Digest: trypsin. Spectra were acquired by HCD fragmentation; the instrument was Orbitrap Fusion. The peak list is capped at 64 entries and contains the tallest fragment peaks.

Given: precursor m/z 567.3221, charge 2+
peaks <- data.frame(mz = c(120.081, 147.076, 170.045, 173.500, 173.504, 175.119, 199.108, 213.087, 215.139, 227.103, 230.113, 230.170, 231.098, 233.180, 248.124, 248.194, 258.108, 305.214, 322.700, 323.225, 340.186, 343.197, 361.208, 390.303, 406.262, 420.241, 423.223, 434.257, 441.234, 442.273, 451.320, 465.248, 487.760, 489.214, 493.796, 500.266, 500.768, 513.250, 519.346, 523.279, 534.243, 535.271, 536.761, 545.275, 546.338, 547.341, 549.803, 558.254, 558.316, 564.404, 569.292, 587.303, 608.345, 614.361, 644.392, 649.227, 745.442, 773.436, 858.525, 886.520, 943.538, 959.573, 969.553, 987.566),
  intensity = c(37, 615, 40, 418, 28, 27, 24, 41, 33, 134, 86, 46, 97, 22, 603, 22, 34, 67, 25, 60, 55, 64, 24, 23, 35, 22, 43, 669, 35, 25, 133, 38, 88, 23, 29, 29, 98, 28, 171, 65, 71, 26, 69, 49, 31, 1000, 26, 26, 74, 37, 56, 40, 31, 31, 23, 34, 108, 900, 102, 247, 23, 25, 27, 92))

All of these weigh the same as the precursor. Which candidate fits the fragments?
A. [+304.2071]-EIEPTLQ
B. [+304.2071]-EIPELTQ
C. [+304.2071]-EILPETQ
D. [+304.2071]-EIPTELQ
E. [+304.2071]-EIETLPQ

The peptide is [+304.2071]-EIPELTQ (B). For the b and y ions, the match counts are 7 for A, 10 for B, 7 for C, 7 for D and 5 for E.

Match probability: 95%
Fragment assignments: 147.076 = y1 | 199.108 = int. PE-CO | 215.139 = int. LT | 227.103 = int. PE | 230.113 = y2-H2O | 231.098 = y2-NH3 | 248.124 = y2 | 305.214 = whole tag | 340.186 = int. IPE | 343.197 = y3-H2O | 361.208 = y3 | 406.262 = a1 | 434.257 = b1 | 441.234 = int. PELT | 519.346 = a2 | 547.341 = b2 | 558.316 = prec-H2O²⁺ | 569.292 = y5-H2O | 587.303 = y5 | 644.392 = b3 | 745.442 = a4 | 773.436 = b4 | 858.525 = a5 | 886.520 = b5 | 959.573 = a6 | 969.553 = b6-H2O | 987.566 = b6